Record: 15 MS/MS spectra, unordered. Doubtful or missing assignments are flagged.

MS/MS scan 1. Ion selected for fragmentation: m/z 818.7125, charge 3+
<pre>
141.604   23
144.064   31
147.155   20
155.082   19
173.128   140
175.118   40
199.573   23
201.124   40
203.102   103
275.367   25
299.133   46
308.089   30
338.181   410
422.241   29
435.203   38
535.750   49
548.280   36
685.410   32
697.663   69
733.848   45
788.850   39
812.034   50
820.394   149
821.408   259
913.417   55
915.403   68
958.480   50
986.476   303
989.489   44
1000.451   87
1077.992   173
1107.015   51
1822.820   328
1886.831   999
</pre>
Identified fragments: [(175.118, "y_1"), (338.181, "y_2"), (535.750, "y_8^2"), (915.403, "y_17^2"), (1886.831, "y_18"), (299.133, "b_4"), (1000.451, "b_22^2"), (1822.820, "y_18-64"), (435.203, "b_6-18"), (548.280, "b_7-18"), (812.034, "parent-18^3"), (155.082, "int GP"), (422.241, "int PGPGL")]
Proposed sequence: SGPGPGLGSGSTSGPADSVM[Oxidation]RQDYR selected as M+2 (85%); else none of these (15%)
Chemical formula: C99H158N32O39S
Intensity explained: 56%
Species: Homo sapiens
Neutral mass: 2453.116 Da (M+2 peak)

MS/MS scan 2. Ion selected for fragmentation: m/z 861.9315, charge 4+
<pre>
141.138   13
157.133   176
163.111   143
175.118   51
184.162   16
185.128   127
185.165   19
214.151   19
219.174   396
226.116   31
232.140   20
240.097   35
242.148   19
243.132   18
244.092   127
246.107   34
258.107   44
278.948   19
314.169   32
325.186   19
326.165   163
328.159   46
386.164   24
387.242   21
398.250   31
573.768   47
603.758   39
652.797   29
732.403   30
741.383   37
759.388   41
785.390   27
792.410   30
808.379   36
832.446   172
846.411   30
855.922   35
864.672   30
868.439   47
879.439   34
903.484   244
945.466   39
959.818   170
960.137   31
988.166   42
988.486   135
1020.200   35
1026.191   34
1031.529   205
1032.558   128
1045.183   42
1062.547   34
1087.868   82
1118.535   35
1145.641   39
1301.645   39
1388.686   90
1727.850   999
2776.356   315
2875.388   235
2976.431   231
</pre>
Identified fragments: none
Proposed sequence: unknown
Neutral mass: 3443.697 Da

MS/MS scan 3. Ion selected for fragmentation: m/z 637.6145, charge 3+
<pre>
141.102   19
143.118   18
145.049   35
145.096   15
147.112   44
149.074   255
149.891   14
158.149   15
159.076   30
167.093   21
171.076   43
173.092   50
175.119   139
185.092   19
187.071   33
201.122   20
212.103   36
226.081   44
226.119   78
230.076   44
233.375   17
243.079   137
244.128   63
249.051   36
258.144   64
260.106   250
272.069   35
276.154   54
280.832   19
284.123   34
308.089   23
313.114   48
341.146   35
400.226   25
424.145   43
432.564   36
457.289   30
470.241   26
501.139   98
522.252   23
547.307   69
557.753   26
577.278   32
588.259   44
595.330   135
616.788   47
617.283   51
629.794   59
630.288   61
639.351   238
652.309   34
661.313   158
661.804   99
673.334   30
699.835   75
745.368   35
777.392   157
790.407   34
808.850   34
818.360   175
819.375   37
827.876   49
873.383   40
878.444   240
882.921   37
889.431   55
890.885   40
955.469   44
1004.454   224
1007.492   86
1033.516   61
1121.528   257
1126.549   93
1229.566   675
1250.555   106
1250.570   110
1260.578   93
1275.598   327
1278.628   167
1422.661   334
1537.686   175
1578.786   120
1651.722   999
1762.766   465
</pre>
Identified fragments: [(147.112, "y_1"), (276.154, "y_2"), (547.307, "y_4"), (777.392, "y_6"), (878.444, "y_7"), (1007.492, "y_8"), (1121.528, "y_9"), (1250.570, "y_10"), (661.313, "y_11^2"), (1422.661, "y_12"), (1537.686, "y_13"), (1651.722, "y_14"), (260.106, "b_2"), (258.144, "y_2-18"), (616.788, "y_10-18^2"), (617.283, "y_10-17^2"), (652.309, "y_11-18^2"), (1762.766, "y_15-17"), (243.079, "b_2-17"), (145.096, "int TA-28"), (173.092, "int TA"), (230.076, "int ND")]
Proposed sequence: MQNDTAENETTEK[Methyl]EEK (65%); else MQNDTAENETTEKE[Methyl]EK (25%)
Localization is not certain.
Species: Homo sapiens
Neutral mass: 1909.822 Da

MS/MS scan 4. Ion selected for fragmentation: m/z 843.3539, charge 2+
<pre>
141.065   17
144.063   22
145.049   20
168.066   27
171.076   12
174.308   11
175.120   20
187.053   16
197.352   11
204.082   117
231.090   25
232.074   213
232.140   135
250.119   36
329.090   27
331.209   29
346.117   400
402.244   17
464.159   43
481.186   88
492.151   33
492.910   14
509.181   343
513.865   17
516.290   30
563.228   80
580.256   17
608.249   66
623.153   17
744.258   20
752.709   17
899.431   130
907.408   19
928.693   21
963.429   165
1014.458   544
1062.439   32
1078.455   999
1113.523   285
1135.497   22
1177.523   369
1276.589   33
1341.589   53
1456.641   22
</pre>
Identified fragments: [(175.120, "y_1"), (232.140, "y_2"), (331.209, "y_3"), (402.244, "y_4"), (516.290, "y_5"), (963.429, "y_9"), (1078.455, "y_10"), (1177.523, "y_11"), (232.074, "b_2"), (346.117, "b_3"), (509.181, "b_4"), (608.249, "b_5"), (899.431, "y_9-64"), (1014.458, "y_10-64"), (1113.523, "y_11-64"), (580.256, "y_11-18^2"), (1276.589, "y_12-64"), (329.090, "b_3-17"), (492.151, "b_4-17"), (204.082, "a_2"), (481.186, "a_4")]
Proposed sequence: C[Carbamidomethyl]ANYVN[Deamidated]GNM[Oxidation]ENAVGR (40%); else none of these (60%)
Neutral mass: 1684.693 Da

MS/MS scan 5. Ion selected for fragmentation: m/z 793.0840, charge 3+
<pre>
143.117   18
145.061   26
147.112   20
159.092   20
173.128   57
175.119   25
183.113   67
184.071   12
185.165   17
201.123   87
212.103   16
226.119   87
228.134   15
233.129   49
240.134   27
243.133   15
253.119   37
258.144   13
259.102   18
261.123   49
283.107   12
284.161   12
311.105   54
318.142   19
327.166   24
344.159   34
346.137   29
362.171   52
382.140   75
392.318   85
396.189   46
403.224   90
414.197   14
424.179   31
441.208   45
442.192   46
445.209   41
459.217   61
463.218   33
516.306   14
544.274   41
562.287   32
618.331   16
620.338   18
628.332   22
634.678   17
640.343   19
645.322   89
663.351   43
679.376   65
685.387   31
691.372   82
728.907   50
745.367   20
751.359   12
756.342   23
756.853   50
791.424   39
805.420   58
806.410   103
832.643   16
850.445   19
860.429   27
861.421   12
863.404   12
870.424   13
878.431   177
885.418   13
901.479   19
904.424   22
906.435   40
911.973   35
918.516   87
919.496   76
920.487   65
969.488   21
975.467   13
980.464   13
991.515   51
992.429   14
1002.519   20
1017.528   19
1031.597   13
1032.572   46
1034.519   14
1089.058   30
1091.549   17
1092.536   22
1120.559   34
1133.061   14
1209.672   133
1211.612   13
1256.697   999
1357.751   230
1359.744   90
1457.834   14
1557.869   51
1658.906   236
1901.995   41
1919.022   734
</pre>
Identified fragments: [(147.112, "y_1"), (691.372, "y_5"), (805.420, "y_6"), (918.516, "y_7"), (1031.597, "y_8"), (516.306, "y_8^2"), (1256.697, "y_10"), (1357.751, "y_11"), (679.376, "y_11^2"), (728.907, "y_12^2"), (1557.869, "y_13"), (1658.906, "y_14"), (1919.022, "y_16"), (1089.058, "y_19^2"), (201.123, "b_2"), (258.144, "b_3"), (459.217, "b_5"), (445.209, "y_3-17"), (901.479, "y_7-17"), (620.338, "y_10-17^2"), (1901.995, "y_16-17"), (183.113, "b_2-18"), (240.134, "b_3-18"), (327.166, "b_4-18"), (441.208, "b_5-18"), (442.192, "b_5-17"), (173.128, "a_2"), (145.061, "int SG"), (212.103, "int NP"), (226.119, "int PQ"), (228.134, "int IN"), (233.129, "int PY-28"), (259.102, "int GSN"), (261.123, "int PY"), (344.159, "int PYT-18"), (346.137, "int SGSN"), (362.171, "int PYT"), (463.218, "int PYTT"), (562.287, "int PYTTV"), (159.092, "imm W")]
Proposed sequence: LSGSNPYTTVTPQIINSK[Methyl]WEK (80%); else LSGSNPYTTVTPQIINSKWE[Methyl]K (5%)
Localization is not certain.
Species: Homo sapiens
Neutral mass: 2376.230 Da

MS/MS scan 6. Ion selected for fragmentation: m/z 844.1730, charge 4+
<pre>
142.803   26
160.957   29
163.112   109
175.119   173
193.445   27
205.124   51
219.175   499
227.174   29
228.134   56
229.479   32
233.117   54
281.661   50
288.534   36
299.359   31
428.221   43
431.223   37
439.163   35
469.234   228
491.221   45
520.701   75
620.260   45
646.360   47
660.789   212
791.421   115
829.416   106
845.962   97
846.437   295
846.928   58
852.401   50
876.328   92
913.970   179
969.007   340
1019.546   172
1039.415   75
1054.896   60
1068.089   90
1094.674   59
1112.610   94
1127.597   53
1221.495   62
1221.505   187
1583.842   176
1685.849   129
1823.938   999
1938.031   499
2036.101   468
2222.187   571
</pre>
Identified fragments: [(175.119, "y_1"), (791.421, "y_13^2"), (1823.938, "y_15"), (969.007, "y_16^2"), (2036.101, "y_17"), (1068.089, "y_18^2"), (2222.187, "y_19"), (876.328, "b_7"), (1039.415, "b_8"), (620.260, "b_10^2"), (646.360, "y_11-17^2"), (846.437, "y_14-18^2"), (846.928, "y_14-17^2"), (1221.505, "b_10-18"), (660.789, "b_11-18^2"), (228.134, "int LN")]
Proposed sequence: RM[Oxidation]PC[Carbamidomethyl]AEDYLSVVLNQLC[Carbamidomethyl]VLHE[Methyl]K[Methyl]TPVSDR (15%); else RM[Oxidation]PC[Carbamidomethyl]AEDYLSVVLNQLC[Carbamidomethyl]VLHEK[Methyl]TPVSD[Methyl]R (10%); else RMP[Oxidation]C[Carbamidomethyl]AEDYLSVVLNQLC[Carbamidomethyl]VLHE[Methyl]K[Methyl]TPVSDR (5%); else none of these (70%)
Localization is not certain.
Neutral mass: 3372.663 Da

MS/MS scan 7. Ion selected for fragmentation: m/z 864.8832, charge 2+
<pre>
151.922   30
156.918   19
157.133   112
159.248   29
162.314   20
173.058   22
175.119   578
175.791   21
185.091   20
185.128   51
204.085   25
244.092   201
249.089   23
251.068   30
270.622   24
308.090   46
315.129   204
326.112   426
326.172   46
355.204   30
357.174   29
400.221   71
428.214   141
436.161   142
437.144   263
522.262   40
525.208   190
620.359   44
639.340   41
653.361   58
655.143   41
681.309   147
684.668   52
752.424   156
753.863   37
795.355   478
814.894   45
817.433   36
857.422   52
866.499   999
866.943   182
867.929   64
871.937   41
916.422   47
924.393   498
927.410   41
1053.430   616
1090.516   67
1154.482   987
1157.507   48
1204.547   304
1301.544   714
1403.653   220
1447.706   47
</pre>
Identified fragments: [(175.119, "y_1"), (326.112, "y_2"), (525.208, "y_4"), (681.309, "y_5"), (795.355, "y_6"), (924.393, "y_7"), (1053.430, "y_8"), (1154.482, "y_9"), (1301.544, "y_10"), (185.128, "b_2"), (357.174, "b_4"), (428.214, "b_5"), (1204.547, "b_11"), (1403.653, "b_13"), (436.161, "y_3-18"), (437.144, "y_3-17"), (157.133, "a_2"), (400.221, "a_5"), (244.092, "int EN")]
Proposed sequence: ALDGAFTEENRAQC[Trioxidation]R (90%)
Chemical formula: C68H109N23O28S
Intensity explained: 69%
Species: Homo sapiens
Neutral mass: 1727.752 Da

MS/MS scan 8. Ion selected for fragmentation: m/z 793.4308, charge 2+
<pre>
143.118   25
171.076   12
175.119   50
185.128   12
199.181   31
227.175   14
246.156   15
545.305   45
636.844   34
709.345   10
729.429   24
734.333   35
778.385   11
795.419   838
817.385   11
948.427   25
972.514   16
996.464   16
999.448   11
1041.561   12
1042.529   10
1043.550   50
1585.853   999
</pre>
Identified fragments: [(175.119, "y_1"), (246.156, "y_2"), (545.305, "y_5"), (972.514, "y_9"), (1043.550, "y_10"), (636.844, "y_12^2"), (185.128, "b_2"), (1041.561, "b_10"), (1585.853, "parent")]
Proposed sequence: ALESK[Methyl]AAQLDGLEAR (40%); else none of these (60%)
Neutral mass: 1584.847 Da

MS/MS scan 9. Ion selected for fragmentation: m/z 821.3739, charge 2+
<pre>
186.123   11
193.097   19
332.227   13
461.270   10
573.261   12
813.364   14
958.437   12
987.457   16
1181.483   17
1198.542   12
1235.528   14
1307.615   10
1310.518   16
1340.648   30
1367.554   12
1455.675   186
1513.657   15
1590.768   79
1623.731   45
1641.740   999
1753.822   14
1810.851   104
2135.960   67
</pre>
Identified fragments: [(332.227, "y_3"), (461.270, "y_4"), (1198.542, "y_10"), (1340.648, "y_11"), (1455.675, "y_12"), (1181.483, "b_10"), (1310.518, "b_11"), (1367.554, "b_12"), (1641.740, "parent")]
Proposed sequence: ADDK[Methyl]ETC[Carbamidomethyl]FAEEGKK (85%); else none of these (15%)
Chemical formula: C68H108N18O27S
Intensity explained: 75%
Species: Homo sapiens
Neutral mass: 1640.733 Da

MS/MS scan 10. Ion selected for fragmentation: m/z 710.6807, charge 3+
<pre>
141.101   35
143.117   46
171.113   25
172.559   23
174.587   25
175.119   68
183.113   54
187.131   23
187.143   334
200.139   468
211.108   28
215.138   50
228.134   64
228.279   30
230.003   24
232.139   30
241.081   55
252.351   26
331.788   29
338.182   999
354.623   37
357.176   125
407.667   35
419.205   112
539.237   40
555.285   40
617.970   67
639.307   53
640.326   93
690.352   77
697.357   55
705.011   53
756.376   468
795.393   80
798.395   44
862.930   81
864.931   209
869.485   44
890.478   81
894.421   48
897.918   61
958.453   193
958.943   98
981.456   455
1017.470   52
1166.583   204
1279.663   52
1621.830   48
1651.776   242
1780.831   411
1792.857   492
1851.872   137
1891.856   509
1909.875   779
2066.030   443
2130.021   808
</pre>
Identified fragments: [(175.119, "y_1"), (338.182, "y_2"), (756.376, "y_5"), (894.421, "y_13^2"), (958.453, "y_14^2"), (639.307, "y_14^3"), (215.138, "b_2"), (1792.857, "b_14"), (187.143, "a_2"), (705.011, "parent-17^3"), (2130.021, "parent"), (419.205, "int DFR")]
Proposed sequence: TIQEM[Oxidation]QQK[Methyl]LEDFRDYR (15%); else TIQE[Methyl]M[Oxidation]QQKLEDFRDYR (5%); else TIQEM[Oxidation]QQKLE[Methyl]DFRDYR (5%); else TIQEM[Oxidation]QQKLED[Methyl]FRDYR (5%); else none of these (70%)
Localization is not certain.
Neutral mass: 2129.020 Da

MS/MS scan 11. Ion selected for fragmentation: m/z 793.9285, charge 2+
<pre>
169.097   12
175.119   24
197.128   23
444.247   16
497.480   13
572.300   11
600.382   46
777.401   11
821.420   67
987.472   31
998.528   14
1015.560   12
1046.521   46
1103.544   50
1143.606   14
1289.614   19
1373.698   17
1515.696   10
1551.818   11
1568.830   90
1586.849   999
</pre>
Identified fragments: [(175.119, "y_1"), (600.382, "y_5"), (1015.560, "y_9"), (1143.606, "y_10"), (1373.698, "y_12"), (444.247, "b_4"), (572.300, "b_5"), (987.472, "b_9"), (998.528, "y_9-17"), (197.128, "b_2-17"), (1586.849, "parent")]
Proposed sequence: GK[Dimethyl]TEQQTADQLLAR (40%); else none of these (60%)
Neutral mass: 1585.842 Da

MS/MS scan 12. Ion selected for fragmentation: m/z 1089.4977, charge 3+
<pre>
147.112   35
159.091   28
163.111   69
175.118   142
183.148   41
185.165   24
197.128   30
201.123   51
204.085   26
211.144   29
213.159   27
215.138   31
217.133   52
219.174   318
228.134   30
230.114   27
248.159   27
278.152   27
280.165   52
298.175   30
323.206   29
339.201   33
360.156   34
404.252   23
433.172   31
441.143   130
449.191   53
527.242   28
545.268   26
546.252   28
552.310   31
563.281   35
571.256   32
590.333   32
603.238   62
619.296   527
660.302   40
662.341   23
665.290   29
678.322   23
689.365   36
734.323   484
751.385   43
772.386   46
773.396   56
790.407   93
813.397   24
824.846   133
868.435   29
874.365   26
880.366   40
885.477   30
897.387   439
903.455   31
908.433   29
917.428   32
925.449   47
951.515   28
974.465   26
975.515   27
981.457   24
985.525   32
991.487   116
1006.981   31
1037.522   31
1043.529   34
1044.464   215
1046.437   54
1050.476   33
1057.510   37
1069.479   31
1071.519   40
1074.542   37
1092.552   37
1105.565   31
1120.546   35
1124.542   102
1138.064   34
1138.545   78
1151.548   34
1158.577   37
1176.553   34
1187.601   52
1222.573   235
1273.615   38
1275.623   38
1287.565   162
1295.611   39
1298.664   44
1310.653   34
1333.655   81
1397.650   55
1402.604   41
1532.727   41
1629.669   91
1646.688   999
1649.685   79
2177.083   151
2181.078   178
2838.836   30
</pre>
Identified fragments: [(175.118, "y_1"), (449.191, "y_3"), (619.296, "y_5"), (734.323, "y_6"), (897.387, "y_7"), (1044.464, "y_8"), (1646.688, "y_13"), (874.365, "y_14^2"), (230.114, "b_3"), (563.281, "b_6"), (790.407, "b_8"), (1222.573, "b_12"), (880.366, "y_7-17"), (1629.669, "y_13-17"), (545.268, "b_6-18"), (660.302, "b_7-17"), (885.477, "b_9-18"), (1158.577, "b_12-64"), (183.148, "int PL-28"), (201.123, "int LS"), (211.144, "int PL"), (228.134, "int IN"), (280.165, "int PLS-18"), (298.175, "int PLS"), (360.156, "int PFD"), (433.172, "int LGM[Oxidation]D"), (603.238, "int PFDNE")]
Proposed sequence: TAGYGINILGM[Oxidation]DPLSTPFDNEFYN[Deamidated]GLC[Carbamidomethyl]NR (90%)
Chemical formula: C143H212N36O48S2
Intensity explained: 52%
Species: Homo sapiens
Neutral mass: 3265.471 Da

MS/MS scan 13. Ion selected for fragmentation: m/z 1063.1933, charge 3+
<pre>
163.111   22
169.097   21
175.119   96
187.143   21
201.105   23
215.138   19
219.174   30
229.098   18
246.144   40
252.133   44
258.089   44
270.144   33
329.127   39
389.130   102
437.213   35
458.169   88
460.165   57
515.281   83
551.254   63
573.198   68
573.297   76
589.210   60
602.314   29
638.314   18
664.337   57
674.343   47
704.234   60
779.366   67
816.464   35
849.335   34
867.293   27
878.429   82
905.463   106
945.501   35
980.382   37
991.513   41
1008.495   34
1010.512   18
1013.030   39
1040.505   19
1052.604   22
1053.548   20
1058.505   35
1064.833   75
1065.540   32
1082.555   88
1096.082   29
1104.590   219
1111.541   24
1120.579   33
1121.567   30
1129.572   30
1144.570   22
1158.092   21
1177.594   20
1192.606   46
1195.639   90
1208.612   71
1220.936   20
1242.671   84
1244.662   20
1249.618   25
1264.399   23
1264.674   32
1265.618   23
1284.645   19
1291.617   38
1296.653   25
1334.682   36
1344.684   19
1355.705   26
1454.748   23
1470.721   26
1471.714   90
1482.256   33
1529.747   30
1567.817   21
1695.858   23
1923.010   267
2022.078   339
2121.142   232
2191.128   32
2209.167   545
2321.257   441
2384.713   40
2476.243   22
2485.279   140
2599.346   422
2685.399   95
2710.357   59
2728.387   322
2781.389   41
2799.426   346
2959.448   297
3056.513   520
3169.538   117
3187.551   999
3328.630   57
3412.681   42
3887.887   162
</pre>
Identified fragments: [(175.119, "y_1"), (573.297, "y_5"), (674.343, "y_6"), (816.464, "y_7"), (945.501, "y_8"), (1082.555, "y_9"), (1195.639, "y_10"), (1454.748, "y_12"), (1567.817, "y_13"), (905.463, "y_15^2"), (1923.010, "y_16"), (2022.078, "y_17"), (2121.142, "y_18"), (1104.590, "y_19^2"), (2321.257, "y_20"), (1242.671, "y_21^2"), (2599.346, "y_22"), (2728.387, "y_23"), (2799.426, "y_24"), (2959.448, "y_25"), (3056.513, "y_26"), (229.098, "b_2"), (389.130, "b_3"), (460.165, "b_4"), (589.210, "b_5"), (704.234, "b_6"), (867.293, "b_7"), (980.382, "b_8"), (1065.540, "y_9-17"), (2191.128, "y_19-17"), (1096.082, "y_19-17^2"), (2710.357, "y_23-18"), (1355.705, "y_23-18^2"), (2781.389, "y_24-18"), (1471.714, "y_25-17^2"), (201.105, "a_2"), (3187.551, "parent"), (258.089, "int PC[Carbamidomethyl]"), (329.127, "int PC[Carbamidomethyl]A"), (458.169, "int PC[Carbamidomethyl]AE"), (573.198, "int PC[Carbamidomethyl]AED")]
Proposed sequence: MPC[Carbamidomethyl]AEDYLSVVLNQLC[Carbamidomethyl]VLHEK[Methyl]TPVSDR (85%); else none of these (15%)
Chemical formula: C137H223N37O44S3
Intensity explained: 67%
Species: Homo sapiens
Neutral mass: 3186.558 Da

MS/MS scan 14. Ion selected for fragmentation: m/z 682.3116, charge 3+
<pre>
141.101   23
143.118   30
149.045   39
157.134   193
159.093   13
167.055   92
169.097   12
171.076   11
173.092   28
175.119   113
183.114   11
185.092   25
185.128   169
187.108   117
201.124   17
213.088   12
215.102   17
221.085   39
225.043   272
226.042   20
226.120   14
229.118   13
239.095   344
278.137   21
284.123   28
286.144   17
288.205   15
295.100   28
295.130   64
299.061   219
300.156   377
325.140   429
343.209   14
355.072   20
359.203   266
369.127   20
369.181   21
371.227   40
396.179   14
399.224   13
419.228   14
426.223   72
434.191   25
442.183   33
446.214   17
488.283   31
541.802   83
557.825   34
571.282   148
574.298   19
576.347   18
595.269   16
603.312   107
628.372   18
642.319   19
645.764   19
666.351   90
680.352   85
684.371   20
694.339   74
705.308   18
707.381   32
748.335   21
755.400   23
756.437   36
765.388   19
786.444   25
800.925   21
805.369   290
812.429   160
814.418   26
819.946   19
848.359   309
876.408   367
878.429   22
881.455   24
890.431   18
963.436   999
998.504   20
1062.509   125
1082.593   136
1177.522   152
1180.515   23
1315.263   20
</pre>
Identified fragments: [(175.119, "y_1"), (359.203, "y_3"), (571.282, "y_5"), (286.144, "y_5^2"), (684.371, "y_6"), (755.400, "y_7"), (812.429, "y_8"), (419.228, "b_3"), (848.359, "b_7"), (645.764, "b_11^2"), (666.351, "y_6-18")]
Proposed sequence: K[Dimethyl]FDGPC[Carbamidomethyl]DPC[Carbamidomethyl]QGALPDPSR (40%); else none of these (60%)
Neutral mass: 2043.913 Da

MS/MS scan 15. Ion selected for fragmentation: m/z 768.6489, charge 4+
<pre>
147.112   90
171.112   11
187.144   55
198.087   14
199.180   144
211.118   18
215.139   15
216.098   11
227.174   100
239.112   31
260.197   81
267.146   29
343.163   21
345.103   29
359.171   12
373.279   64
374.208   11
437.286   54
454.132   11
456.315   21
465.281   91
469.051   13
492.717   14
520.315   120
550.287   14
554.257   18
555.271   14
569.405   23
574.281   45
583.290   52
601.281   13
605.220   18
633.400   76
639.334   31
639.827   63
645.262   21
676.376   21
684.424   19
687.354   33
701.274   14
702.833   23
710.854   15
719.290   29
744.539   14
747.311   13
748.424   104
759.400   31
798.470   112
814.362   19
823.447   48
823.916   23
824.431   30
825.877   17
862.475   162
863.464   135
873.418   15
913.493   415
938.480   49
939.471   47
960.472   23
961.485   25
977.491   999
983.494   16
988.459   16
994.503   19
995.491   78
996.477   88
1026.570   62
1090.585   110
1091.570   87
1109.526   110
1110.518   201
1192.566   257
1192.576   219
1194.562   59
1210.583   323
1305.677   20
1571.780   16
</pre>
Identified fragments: [(147.112, "y_1"), (260.197, "y_2"), (373.279, "y_3"), (187.144, "y_3^2"), (520.315, "y_4"), (633.400, "y_5"), (748.424, "y_6"), (862.475, "y_7"), (977.491, "y_8"), (1090.585, "y_9"), (1305.677, "y_11"), (456.315, "y_4-64"), (569.405, "y_5-64"), (684.424, "y_6-64"), (798.470, "y_7-64"), (913.493, "y_8-64"), (960.472, "y_8-17"), (343.163, "int LDN"), (345.103, "int DND"), (359.171, "int PNF"), (374.208, "int IM[Oxidation]L"), (465.281, "int IITH")]
Proposed sequence: QFINAAKIITHPNFNGNTLDNDIM[Oxidation]LIK (90%)
Chemical formula: C137H219N37O41S
Intensity explained: 48%
Species: Sus scrofa
Neutral mass: 3070.566 Da

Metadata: Species sampled: Homo sapiens. FFPE kidney sections on PEN slides, deparaffinized; glomeruli laser-microdissected; proteins extracted by heating at 98°C in Tris/zwittergent, reduced with TCEP, alkylated with iodoacetamide, digested with trypsin/LysC; label-free LC-MS/MS on Q Exactive. Proteins were cut into peptides with trypsin. Instrument for these spectra: Q Exactive.